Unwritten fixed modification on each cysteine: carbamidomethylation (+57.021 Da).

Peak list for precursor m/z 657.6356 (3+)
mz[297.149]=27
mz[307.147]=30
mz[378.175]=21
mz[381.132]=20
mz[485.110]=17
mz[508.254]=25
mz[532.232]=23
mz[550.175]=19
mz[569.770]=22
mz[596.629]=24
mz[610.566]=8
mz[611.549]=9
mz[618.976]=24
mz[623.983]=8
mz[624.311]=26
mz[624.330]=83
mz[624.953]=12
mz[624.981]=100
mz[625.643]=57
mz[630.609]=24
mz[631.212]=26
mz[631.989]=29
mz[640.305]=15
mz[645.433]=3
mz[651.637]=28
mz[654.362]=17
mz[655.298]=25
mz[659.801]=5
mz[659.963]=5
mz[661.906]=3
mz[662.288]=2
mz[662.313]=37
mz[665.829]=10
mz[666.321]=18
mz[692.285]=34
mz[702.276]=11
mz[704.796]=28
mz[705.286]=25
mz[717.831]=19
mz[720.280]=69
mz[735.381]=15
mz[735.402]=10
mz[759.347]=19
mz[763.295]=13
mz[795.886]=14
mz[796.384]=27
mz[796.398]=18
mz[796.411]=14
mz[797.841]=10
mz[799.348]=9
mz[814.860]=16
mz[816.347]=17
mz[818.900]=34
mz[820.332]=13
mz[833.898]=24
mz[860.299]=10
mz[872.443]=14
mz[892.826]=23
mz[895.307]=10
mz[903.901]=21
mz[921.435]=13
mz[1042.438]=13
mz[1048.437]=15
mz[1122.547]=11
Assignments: [(307.147, "y_2"), (378.175, "y_3"), (381.132, "b_3"), (508.254, "b_5-98"), (569.770, "y_9^2+"), (624.981, "precursor-98^3+"), (651.637, "precursor-18^3+"), (655.298, "b_11^2+"), (662.313, "y_5"), (692.285, "a_6"), (702.276, "b_6-18"), (720.280, "b_6"), (735.381, "b_7-98"), (795.886, "y_13^2+"), (796.384, "y_13^2+ isotope"), (799.348, "y_6"), (816.347, "b_7-17"), (903.901, "b_15-18^2+")]
Proposed peptide: RGS(+79.97)PQNLPIEHHFACK
P(correct): 0.90
Mods: phosphorylation on S3 | Formula: C82H128N27O26PS | Calculated mass: 1969.8982 Da | Precursor mass error: -6.7 ppm | Intensity explained: 38% | Cleavages seen: 7 of 15 | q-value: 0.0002 | Neutral mass: 1969.885 Da | Stretches of unproven order: R1-S3, P4-N6, P8-E10, H12-F13, C15-K16

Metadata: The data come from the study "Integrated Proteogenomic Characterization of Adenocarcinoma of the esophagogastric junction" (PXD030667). In terms of species, the sample is from Homo sapiens. Proteins were digested with trypsin. The measurements were made on autoflex.